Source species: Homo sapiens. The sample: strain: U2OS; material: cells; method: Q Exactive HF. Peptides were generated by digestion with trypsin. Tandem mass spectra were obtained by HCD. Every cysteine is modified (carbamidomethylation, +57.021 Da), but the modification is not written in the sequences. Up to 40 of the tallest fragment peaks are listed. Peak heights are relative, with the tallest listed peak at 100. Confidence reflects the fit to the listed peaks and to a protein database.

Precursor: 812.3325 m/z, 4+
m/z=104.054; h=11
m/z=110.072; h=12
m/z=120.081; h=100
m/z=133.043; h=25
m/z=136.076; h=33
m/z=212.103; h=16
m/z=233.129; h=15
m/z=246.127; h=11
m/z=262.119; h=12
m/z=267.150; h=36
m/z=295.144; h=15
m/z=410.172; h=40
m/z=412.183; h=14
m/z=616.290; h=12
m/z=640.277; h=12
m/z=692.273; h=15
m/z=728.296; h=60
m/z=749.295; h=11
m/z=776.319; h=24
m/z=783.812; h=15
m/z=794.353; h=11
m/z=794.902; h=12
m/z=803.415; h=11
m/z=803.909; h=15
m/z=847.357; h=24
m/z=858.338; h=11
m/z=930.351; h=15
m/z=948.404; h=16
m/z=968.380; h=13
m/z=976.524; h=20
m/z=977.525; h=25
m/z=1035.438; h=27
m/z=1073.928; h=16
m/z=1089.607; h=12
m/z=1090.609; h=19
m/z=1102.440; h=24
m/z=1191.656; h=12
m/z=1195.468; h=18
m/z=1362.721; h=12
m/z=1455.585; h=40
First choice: FFDMTQCIGPNGYMEPYCSTACMNSHK (0.99)
Mods: only the fixed ones
Elemental formula: C137H200N36O44S6
Monoisotopic mass: 3245.2843 Da
Error: +5.1 ppm
Matched intensity: 73%
Bond coverage: 14 of 26
Taxon: Homo sapiens
Measured neutral mass: 3245.301 Da
Peak labels: 616.290 = y5; 776.319 = y6; 847.357 = y7; 948.404 = y8; 1035.438 = y9; 1195.468 = y10; 1455.585 = y12; 728.296 = y12++; 858.338 = y14++; 968.380 = y16++; 1073.928 = y18++; 1102.440 = y19++; 295.144 = b2; 410.172 = b3; 930.351 = b7; 783.812 = y13-H2O++; 267.150 = a2; 212.103 = internal PN; 692.273 = internal PNGYME; 104.054 = Imm-M; 110.072 = Imm-H; 120.081 = Imm-F; 133.043 = Imm-C(cam); 136.076 = Imm-Y